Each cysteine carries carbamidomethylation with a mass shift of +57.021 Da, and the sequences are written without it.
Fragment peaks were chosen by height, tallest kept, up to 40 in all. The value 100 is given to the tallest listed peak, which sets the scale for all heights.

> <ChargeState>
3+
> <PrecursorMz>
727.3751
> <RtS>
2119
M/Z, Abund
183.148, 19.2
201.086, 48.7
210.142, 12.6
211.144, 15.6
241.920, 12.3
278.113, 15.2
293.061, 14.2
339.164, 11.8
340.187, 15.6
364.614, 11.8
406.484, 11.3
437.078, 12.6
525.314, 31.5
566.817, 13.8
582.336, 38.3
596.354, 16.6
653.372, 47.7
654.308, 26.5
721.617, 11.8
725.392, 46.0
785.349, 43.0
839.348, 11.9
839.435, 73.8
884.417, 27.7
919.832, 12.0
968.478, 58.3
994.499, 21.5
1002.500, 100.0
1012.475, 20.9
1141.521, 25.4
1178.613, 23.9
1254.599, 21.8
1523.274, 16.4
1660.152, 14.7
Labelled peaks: y6 at 582.34; y7 at 653.37; y9 at 839.44; y10 at 968.48; y12 at 1178.61; b5 at 525.31; b6 at 596.35; b7 at 725.39; b9 at 1002.50; int PL-CO at 183.15; int AE at 201.09; int PL at 211.14; int YN at 278.11; int PLE at 340.19
ID: RTAPVAEYNPLEGEAGPVRPG, 90%
Formula: C95H150N28O31; Monoisotopic mass: 2179.1022 Da; Matched intensity: 61%; Bonds covered: 8 of 20; Protein's organism: Chaetomium thermophilum; Observed mass: 2179.103 Da; Order taken from the database: R1-V5, Y8-N9, P10-L11, G13-E14, G16-G21

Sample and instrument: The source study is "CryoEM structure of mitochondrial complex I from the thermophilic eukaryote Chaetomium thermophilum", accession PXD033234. Organism(s): Thermochaetoides thermophila. Recorded for this sample: material: purified mitochondrial complex I. For digestion, trypsin was used. Spectra from Orbitrap Fusion Lumos, fragmentation method HCD.